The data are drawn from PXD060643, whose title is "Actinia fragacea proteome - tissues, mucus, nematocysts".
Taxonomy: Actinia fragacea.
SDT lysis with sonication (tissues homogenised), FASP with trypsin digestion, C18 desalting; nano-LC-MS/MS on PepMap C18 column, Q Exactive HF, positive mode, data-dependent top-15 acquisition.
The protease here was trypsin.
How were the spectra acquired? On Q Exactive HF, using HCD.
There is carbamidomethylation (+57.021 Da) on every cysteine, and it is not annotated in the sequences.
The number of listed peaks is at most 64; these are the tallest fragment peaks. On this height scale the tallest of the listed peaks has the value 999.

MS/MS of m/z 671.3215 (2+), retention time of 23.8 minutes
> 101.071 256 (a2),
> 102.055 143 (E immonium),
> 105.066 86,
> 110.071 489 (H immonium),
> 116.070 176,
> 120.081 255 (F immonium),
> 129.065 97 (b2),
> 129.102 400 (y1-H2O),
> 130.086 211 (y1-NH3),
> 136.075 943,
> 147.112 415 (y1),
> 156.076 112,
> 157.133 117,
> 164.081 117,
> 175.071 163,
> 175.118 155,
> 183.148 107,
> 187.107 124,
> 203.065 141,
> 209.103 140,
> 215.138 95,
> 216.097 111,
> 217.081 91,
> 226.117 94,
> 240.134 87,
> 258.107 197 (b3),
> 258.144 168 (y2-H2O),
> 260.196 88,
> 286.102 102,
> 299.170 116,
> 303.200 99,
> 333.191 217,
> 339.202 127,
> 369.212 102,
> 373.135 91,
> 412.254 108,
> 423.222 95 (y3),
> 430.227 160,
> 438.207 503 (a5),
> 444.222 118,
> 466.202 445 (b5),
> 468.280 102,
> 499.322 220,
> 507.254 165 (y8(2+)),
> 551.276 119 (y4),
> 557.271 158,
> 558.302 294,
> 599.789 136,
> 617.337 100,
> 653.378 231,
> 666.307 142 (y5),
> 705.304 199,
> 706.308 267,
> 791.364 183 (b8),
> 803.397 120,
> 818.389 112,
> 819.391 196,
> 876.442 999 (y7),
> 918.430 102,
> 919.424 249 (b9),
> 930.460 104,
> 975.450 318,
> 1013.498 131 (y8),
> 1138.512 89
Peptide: AGEAHPLDQFEK
How sure: 0.99
Error: -5.7 ppm; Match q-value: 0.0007; Protein match: 3-hydroxyacyl-CoA dehydrogenase type-2 (LOC116304314, A0A6P8ISE0); Position in protein: 100-111